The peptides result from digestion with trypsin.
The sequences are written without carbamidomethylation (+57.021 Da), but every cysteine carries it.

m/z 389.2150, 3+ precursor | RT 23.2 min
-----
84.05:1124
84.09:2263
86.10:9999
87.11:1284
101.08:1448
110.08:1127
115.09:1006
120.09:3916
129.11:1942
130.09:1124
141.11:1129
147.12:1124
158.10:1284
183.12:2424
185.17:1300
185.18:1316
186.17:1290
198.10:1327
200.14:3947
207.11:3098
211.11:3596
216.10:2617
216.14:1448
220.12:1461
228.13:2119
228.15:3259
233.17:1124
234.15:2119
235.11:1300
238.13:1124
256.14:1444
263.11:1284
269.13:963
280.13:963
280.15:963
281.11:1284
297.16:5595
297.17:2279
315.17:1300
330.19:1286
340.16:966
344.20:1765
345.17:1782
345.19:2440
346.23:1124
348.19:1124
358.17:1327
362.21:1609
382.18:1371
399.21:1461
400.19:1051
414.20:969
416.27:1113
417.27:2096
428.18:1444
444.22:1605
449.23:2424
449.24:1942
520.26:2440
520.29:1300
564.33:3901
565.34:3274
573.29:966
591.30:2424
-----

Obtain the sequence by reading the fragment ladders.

At charge 3+, a precursor m/z of 389.2150 gives a neutral mass of 1164.623 Da.

From the C-terminus, the y series, with water plus one proton (19.018) as its origin:
y1 147.12: +128.10 = K
y2 234.15: +87.03 = S
y3 362.21: +128.06 = Q
y4 449.23: +87.02 = S
y5 520.26: +71.03 = A
y6 591.30: +71.04 = A
Gap from the last y ion to MH+: 574.33 = an open gap

From the N-terminus, the b series, with one proton (1.007) as its origin:
b2 228.13: +227.12 = possibly A + R, or L/I + N, or Q + V
b3 315.17: +87.04 = S

b 315.17 plus y 591.30 differs from the neutral mass plus two protons by 260.17 = possibly F + L/I

Partial sequence: <227.12>S<260.17>AASQSK.

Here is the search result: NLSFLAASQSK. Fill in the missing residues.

227.12: NL, 227.127 by calculation
260.17: FL, 260.152 by calculation
Total: 1164.614 Da calculated, 1164.623 Da from the precursor.

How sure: very strong, 99%
Peak annotations:
147.12  y(1)+
234.15  y(2)+
362.21  y(3)+
449.23  y(4)+
520.26  y(5)+
591.30  y(6)+
228.13  b(2)+
315.17  b(3)+
216.14  y(2)-H2O+
344.20  y(3)-H2O+
345.17  y(3)-NH3+
573.29  y(6)-H2O+
211.11  b(2)-NH3+
297.16  b(3)-H2O+
444.22  b(4)-H2O+
200.14  a(2)+
348.19  internal LSF
358.17  internal AASQ